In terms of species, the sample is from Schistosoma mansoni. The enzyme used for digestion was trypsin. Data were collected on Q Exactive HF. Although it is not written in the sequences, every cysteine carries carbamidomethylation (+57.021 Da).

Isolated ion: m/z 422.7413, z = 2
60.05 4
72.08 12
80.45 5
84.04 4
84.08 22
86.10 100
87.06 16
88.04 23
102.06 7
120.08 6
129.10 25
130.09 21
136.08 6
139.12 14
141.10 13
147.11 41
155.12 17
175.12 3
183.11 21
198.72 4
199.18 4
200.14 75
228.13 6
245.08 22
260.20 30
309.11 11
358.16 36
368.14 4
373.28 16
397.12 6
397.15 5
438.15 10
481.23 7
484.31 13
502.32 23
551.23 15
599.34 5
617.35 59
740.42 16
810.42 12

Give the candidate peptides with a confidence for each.
NIDELLK [98%]

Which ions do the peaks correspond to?
Imm-E-18 84.04
Imm-K-17 84.08
Imm-L/I 86.10
a1 87.06
Imm-D 88.04
Imm-E 102.06
y1-18 129.10
y1-17 130.09
y1 147.11
a2 200.14
b2 228.13
internal DE 245.08
y2 260.20
internal IDE 358.16
y3 373.28
y4-18 484.31
y4 502.32
y5-18 599.34
y5 617.35